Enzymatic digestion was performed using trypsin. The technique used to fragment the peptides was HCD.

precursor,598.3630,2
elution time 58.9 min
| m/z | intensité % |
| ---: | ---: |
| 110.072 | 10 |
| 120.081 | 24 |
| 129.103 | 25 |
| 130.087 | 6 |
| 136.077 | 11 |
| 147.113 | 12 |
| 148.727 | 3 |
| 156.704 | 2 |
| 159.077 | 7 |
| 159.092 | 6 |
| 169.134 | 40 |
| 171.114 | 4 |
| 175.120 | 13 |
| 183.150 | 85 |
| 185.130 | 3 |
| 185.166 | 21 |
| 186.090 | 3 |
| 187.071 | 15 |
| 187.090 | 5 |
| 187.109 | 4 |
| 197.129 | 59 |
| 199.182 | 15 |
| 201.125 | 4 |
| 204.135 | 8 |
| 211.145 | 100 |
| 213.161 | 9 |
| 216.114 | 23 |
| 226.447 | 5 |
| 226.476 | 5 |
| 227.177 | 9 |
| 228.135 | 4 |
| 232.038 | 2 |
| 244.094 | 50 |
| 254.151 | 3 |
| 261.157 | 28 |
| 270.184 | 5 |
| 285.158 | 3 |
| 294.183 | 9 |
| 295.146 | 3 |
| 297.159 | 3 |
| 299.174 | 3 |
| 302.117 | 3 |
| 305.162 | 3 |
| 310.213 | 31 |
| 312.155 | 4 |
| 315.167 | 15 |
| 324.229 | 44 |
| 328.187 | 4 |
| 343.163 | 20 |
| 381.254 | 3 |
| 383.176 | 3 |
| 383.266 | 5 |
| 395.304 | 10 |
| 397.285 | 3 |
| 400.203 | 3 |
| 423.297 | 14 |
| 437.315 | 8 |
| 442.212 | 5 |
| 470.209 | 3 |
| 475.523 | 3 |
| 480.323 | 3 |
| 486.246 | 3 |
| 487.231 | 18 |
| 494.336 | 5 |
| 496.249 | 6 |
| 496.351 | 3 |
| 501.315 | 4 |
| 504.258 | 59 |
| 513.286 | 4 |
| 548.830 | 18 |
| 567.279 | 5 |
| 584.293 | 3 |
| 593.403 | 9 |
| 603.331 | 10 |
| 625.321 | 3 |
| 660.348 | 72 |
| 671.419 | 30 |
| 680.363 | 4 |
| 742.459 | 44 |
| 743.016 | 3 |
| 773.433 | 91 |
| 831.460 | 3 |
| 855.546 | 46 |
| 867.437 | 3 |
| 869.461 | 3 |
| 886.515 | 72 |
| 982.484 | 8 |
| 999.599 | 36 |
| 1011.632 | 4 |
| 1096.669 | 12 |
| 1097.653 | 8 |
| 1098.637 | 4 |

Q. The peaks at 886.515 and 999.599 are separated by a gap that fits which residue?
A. gap=113.084; residue=leucine or isoleucine (L/I); residue mass=113.084

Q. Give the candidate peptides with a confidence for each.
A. VPLILGVWGGKG 99%

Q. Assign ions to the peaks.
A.
211.145 int PL
773.433 y8+
183.150 int PL-CO
886.515 y9+
660.348 y7+
197.129 b2+
504.258 y5+
324.229 int PLI
169.134 a2+
999.599 y10+
310.213 b3+
261.157 y3+
548.830 y11++
487.231 y5-NH3+
199.182 int LI-CO
423.297 b4+
603.331 y6+
395.304 a4+
593.403 b6+
227.177 int LI
204.135 y2+
437.315 int PLIL
159.092 imm(W)
494.336 int PLILG
383.266 int ILGV
270.184 int LGV
171.114 int LG
187.109 y2-NH3+
397.285 int LILG

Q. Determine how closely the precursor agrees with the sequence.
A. -0.9 ppm, based on a calculated m/z of 598.3635.

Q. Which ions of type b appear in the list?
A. b2, b3, b4 and b6.

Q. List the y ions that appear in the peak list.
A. y2, y3, y5, y6, y7, y8, y9, y10 and y11.